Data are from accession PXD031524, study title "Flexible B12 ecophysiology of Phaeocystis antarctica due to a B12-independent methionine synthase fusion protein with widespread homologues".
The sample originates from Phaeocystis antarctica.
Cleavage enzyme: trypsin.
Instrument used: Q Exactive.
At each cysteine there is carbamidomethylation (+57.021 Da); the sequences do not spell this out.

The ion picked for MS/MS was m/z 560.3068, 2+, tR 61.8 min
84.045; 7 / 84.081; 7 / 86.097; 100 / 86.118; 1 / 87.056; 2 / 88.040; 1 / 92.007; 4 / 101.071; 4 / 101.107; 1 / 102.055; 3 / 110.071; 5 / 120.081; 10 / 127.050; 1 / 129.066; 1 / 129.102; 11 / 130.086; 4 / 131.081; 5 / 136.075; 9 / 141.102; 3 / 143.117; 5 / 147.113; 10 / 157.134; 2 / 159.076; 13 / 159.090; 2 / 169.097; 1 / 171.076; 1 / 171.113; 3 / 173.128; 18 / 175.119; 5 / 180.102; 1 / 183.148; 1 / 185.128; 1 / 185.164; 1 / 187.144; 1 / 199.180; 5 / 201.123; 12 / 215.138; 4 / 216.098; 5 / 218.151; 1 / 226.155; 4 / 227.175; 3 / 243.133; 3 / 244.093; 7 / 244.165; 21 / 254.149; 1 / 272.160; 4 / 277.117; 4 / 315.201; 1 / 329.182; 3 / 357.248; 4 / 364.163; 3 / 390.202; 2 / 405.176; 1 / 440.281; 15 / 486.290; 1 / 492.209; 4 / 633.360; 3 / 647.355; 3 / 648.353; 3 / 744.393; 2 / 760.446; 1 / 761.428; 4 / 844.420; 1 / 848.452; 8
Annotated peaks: 147.113 [y1], 244.165 [y2], 357.248 [y3], 486.290 [y4], 633.360 [y5], 761.428 [y6], 848.452 [y7], 159.076 [b2], 272.160 [b3], 129.102 [y1-H2O], 130.086 [y1-NH3], 226.155 [y2-H2O], 744.393 [y6-NH3], 254.149 [b3-H2O], 131.081 [a2], 143.117 [internal GI-CO], 171.113 [internal GI], 173.128 [internal IS-CO], 201.123 [internal IS], 215.138 [internal EL-CO], 216.098 [internal SQ], 243.133 [internal EL], 277.117 [internal FE], 329.182 [internal ISQ], 390.202 [internal FEL], 405.176 [internal QFE], 492.209 [internal SQFE], 84.045 [imm(E-H2O)], 84.081 [imm(K-NH3)], 86.097 [imm(L/I)], 101.071 [imm(Q)], 101.107 [imm(K)], 102.055 [imm(E)], 120.081 [imm(F)]
Candidate: TGISQFELPK - 0.99
Theoretical neutral mass: 1118.5972 Da
Error: +1.7 ppm
Backbone bonds with an ion: 8 of 9
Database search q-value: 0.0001
Protein's organism: Phaeocystis antarctica
Order taken from the database: T1-G2